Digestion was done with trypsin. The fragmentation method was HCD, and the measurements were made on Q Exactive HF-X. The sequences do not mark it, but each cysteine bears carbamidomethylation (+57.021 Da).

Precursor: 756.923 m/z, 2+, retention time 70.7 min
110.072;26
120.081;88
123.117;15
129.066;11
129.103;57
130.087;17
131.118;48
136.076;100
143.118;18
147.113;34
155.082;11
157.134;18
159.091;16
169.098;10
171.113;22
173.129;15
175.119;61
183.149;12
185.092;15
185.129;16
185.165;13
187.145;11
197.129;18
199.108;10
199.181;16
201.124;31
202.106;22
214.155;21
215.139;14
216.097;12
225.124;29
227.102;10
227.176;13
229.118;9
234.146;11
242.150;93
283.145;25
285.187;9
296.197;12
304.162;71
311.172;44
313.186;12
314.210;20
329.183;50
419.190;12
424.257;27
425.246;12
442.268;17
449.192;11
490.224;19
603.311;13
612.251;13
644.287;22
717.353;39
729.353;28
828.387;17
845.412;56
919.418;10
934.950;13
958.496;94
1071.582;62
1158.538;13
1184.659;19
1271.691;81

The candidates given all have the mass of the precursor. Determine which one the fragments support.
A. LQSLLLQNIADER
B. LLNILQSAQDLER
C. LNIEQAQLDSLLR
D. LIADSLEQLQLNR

A.

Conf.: near certain
Peak labels:
mz,ion
157.134,internal IA-CO
173.129,internal SL-CO
175.119,y1
185.129,internal IA
199.181,internal LL-CO
201.124,internal SL
214.155,a2
216.097,internal QS
225.124,b2-NH3
227.176,internal LL
242.150,b2
296.197,internal SLL-H2O
304.162,y2
311.172,b3-H2O
314.210,internal SLL
329.183,b3
419.190,y3
424.257,b4-H2O
442.268,b4
490.224,y4
603.311,y5
717.353,y6
828.387,y7-NH3
845.412,y7
958.496,y8
1071.582,y9
1184.659,y10
1271.691,y11